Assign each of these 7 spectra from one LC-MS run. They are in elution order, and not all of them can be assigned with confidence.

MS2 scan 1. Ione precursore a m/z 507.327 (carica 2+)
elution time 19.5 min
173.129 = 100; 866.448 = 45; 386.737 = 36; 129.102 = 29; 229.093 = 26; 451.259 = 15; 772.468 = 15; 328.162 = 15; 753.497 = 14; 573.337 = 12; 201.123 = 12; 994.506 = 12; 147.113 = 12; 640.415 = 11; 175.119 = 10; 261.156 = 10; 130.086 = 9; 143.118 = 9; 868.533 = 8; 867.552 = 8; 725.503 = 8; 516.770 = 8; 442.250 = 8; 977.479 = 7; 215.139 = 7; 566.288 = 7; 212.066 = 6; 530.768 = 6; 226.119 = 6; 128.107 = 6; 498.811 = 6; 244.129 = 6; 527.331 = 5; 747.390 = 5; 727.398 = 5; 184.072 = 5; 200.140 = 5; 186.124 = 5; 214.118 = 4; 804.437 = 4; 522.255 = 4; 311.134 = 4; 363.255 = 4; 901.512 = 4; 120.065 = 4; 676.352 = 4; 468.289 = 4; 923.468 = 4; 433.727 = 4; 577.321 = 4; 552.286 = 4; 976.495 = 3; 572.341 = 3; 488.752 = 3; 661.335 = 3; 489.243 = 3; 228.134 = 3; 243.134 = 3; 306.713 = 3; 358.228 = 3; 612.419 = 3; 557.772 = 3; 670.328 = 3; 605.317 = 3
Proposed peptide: KRLEILNK (prob. 65%)
What each peak is: y1-H2O (129.102), y1-NH3 (130.086), y1 (147.113), y2-NH3 (244.129), y2 (261.156), precursor-NH3 2+ (498.811), b4 (527.331), a5 (612.419), b5 (640.415), a6 (725.503), b6 (753.497), y7-NH3 (868.533)

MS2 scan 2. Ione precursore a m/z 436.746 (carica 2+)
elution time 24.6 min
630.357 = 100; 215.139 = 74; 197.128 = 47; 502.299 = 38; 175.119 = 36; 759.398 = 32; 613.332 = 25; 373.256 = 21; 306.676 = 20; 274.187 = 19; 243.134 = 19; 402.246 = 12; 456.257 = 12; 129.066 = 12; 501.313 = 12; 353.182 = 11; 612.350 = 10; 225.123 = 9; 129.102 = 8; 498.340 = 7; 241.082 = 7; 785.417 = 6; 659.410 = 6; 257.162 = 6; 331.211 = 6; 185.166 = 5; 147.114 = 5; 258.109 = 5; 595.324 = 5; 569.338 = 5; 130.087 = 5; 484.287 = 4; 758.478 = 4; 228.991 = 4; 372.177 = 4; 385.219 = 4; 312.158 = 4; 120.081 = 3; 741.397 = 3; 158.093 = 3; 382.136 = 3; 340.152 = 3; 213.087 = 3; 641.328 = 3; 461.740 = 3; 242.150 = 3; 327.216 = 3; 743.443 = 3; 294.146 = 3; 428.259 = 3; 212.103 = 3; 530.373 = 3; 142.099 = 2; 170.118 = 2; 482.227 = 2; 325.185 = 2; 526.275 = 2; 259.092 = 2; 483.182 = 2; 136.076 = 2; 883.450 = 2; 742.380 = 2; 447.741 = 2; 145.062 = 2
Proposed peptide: LEEVVQR (prob. 65%); alternatively LEEVQVR (prob. 20%)
The order of two neighbouring residues is in doubt.
What each peak is (best match): y1-NH3 (158.093), y1 (175.119), a2 (215.139), b2-H2O (225.123), int(EE-H2O) (241.082), b2 (243.134), int(EE) (259.092), y5-H2O 2+ (306.676), b3 (372.177), y3-NH3 (385.219), y3 (402.246), y4-NH3 (484.287), y4 (501.313), y5-H2O (612.350), y5-NH3 (613.332), y5 (630.357), y6-NH3 (742.380), y6 (759.398)
Apparently also in the isolation window: RLGELTDHELK (3+, m/z 437.57): y1 (147.114), b3 (327.216), b4 (456.257), b5 (569.338), y5 (641.328), b7 (785.417)

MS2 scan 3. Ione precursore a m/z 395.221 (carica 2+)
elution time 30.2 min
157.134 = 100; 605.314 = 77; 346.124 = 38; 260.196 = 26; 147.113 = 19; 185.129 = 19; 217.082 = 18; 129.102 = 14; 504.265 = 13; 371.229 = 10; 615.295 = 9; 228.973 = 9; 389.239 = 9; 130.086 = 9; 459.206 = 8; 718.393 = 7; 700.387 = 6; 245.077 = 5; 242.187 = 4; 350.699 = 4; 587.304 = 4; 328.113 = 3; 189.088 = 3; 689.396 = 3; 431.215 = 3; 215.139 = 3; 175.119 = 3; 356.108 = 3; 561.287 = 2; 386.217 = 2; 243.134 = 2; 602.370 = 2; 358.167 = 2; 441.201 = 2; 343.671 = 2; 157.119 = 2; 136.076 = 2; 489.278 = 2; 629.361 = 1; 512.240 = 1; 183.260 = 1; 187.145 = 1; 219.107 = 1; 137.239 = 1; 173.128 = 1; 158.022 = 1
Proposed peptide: AITDELK (prob. 98%)
Theoretical neutral mass: 788.4280 Da
What each peak is: y1-H2O (129.102), y1-NH3 (130.086), y1 (147.113), a2 (157.134), b2 (185.129), int(IT-CO) (187.145), int(TD-CO) (189.088), int(IT) (215.139), int(TD) (217.082), y2-H2O (242.187), int(EL) (243.134), int(DE) (245.077), y2 (260.196), int(TDE-H2O) (328.113), int(TDE) (346.124), y6-H2O 2+ (350.699), y3-H2O (371.229), precursor-H2O 2+ (386.217), y3 (389.239), int(ITDE) (459.206), y4 (504.265), b5-H2O (512.240), y5-H2O (587.304), y5 (605.314), y6-H2O (700.387), y6 (718.393)

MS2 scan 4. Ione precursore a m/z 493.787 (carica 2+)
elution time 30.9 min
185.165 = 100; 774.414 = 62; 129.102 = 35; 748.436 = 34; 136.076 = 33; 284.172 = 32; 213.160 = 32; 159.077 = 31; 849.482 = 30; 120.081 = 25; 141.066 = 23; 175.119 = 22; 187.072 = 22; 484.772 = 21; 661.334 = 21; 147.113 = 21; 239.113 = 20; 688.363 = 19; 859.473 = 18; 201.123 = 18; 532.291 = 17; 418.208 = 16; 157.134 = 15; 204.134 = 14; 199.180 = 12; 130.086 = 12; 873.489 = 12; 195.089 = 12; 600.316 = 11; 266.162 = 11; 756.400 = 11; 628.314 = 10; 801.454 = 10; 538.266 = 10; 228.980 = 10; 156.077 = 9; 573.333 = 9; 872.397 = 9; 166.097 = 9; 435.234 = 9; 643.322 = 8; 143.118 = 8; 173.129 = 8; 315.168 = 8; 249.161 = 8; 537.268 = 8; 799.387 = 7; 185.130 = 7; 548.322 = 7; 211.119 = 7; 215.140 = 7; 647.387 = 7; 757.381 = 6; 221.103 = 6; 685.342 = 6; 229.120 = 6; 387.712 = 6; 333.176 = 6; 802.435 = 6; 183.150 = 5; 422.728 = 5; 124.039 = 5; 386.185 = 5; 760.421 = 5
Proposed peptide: LVLETFHK (prob. 98%)
Theoretical neutral mass: 985.5597 Da
What each peak is: imm. F (120.081), y1-H2O (129.102), y1-NH3 (130.086), y1 (147.113), a2 (185.165), b2 (213.160), y2-H2O (266.162), y2 (284.172), int(TFH) (386.185), y6 2+ (387.712), y4 (532.291), y5-H2O (643.322), y5 (661.334), y6-H2O (756.400), y6-NH3 (757.381), y6 (774.414), y7 (873.489)

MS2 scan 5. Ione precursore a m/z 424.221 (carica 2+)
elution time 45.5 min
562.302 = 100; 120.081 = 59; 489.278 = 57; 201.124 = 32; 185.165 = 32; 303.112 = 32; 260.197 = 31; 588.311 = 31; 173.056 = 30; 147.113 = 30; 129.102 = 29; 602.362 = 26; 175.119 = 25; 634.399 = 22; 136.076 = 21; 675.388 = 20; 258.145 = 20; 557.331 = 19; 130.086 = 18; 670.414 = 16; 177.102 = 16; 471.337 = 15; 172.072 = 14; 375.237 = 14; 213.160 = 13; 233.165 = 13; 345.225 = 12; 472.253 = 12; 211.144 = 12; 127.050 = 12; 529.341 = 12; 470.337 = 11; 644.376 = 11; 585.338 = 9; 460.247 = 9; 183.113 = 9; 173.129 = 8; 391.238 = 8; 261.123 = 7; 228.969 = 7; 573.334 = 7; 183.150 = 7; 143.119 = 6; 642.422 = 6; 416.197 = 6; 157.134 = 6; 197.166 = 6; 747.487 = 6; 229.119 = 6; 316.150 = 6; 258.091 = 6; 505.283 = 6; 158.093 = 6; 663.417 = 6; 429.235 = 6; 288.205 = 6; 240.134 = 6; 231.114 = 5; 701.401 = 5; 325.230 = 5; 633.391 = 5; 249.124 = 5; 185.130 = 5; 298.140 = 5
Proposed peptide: GDLGNMLK (prob. 98%)
Theoretical neutral mass: 846.4269 Da
What each peak is: y1-H2O (129.102), y1-NH3 (130.086), y1 (147.113), b2 (173.056), a3 (258.145), y2 (260.197), int(GNM) (303.112), y3 (391.238), int(LGNM) (416.197), y4 (505.283), y5 (562.302), y6 (675.388)
Apparently also in the isolation window: KIVSEILNSIR (3+, m/z 424.60): y1 (175.119), y2 (288.205), y3 (375.237), y4 (489.278), b5 (557.331), y5 (602.362), b6 (670.414)

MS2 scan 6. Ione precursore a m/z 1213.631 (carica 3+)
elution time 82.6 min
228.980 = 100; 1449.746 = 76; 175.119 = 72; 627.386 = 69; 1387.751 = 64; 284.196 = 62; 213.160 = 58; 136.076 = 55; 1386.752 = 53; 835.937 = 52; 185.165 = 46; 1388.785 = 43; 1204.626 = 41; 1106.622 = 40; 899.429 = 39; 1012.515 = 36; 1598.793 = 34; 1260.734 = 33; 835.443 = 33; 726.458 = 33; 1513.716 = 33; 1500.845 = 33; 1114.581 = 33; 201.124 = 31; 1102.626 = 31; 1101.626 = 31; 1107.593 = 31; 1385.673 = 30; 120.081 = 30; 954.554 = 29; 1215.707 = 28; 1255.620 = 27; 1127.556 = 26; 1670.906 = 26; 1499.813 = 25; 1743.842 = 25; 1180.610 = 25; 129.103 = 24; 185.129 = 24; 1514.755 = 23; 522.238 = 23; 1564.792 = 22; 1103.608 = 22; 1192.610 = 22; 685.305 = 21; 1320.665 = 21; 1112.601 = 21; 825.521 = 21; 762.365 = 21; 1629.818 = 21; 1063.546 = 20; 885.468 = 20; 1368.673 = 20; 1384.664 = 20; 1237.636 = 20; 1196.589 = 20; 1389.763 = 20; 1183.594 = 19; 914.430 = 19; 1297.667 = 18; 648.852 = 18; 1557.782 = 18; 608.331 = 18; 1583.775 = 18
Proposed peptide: unidentified

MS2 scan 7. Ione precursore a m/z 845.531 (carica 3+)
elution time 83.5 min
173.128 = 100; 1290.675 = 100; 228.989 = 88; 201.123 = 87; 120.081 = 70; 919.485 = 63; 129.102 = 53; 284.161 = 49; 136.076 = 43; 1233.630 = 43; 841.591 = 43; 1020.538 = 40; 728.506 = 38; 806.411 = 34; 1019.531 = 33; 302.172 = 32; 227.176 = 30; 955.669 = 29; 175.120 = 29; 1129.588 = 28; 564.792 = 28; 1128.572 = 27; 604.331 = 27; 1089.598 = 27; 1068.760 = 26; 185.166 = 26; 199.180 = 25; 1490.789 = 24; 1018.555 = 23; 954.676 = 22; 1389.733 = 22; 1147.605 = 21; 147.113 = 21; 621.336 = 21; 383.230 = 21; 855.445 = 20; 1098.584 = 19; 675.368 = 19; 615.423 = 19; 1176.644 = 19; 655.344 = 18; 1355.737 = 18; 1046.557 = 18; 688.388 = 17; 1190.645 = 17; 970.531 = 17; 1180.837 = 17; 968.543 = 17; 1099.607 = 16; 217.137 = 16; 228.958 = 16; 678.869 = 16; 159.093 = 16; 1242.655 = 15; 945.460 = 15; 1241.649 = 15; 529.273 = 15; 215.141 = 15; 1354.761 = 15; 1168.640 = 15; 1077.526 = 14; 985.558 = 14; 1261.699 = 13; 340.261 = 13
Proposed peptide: SFKFSSPYLAILLILIILTRLI (prob. 90%)
Theoretical neutral mass: 2533.5651 Da
What each peak is: imm. F (120.081), imm. Y (136.076), y2-H2O (227.176), b9 2+ (529.273), b10 2+ (564.792), y5 (615.423), b11 2+ (621.336), y6 (728.506), y7 (841.591), y8 (954.676), b10 (1128.572), y10 (1180.837), b11 (1241.649), b11 M+1 (1242.655), b12 (1354.761)

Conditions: Sample conditions: organism: Metallosphaera javensis; material: whole cells; treatment: none (host monoculture). Cleaved with trypsin. MS/MS on Orbitrap Exploris 480, fragmentation by HCD.